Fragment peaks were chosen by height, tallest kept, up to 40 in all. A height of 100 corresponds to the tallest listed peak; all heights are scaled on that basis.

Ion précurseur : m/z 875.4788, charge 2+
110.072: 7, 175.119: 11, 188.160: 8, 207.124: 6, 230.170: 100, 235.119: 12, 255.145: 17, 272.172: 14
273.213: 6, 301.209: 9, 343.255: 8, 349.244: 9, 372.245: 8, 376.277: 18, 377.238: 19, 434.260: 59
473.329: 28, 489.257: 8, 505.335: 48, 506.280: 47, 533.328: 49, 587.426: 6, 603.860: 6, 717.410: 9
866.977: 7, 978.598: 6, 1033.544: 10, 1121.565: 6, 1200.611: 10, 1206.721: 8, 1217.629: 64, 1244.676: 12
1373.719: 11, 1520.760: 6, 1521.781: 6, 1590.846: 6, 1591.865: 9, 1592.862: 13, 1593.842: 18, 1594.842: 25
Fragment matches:
175.119 → y1 +R
272.172 → y2 +P
506.280 → y4 +PH
1033.544 → y9
1217.629 → y11 +PS
1373.719 → y13 +GV
377.238 → b1 +[TMT6plex]-F
434.260 → b2 +G
533.328 → b3 +V
717.410 → b5 +PS
1244.676 → b10
255.145 → y2-17
489.257 → y4-17
1200.611 → y11-17
349.244 → a1
505.335 → a3
207.124 → internal PH-28
235.119 → internal PH
110.072 → Imm-H
230.170 → tag ion
Putative peptide: [TMT6plex]-FGVPSPSTLEPHPR, probability 99%
Modifications: a TMT 6/10/11-plex tag on the N-terminus; Elemental formula: C77[13C]4H125N20[15N]O22; Intensity explained: 72%; Cleavages seen: 7 of 13; Precursor neutral mass: 1748.943 Da; Order taken from the database: P4-S5, P6-E10, P11-H12

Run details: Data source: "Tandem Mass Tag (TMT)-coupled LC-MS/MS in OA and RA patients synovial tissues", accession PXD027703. Organism: Homo sapiens. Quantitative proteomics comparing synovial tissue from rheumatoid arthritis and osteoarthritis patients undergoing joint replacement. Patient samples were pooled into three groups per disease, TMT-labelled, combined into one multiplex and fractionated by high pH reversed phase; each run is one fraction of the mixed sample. Sample conditions: run type: fraction series; material: synovial tissue; mixed groups: rheumatoid arthritis pools and osteoarthritis pools; extract: high pH reversed-phase peptide fraction. Proteolytic enzyme: trypsin. Tandem mass spectra were obtained on Q Exactive by means of HCD fragmentation.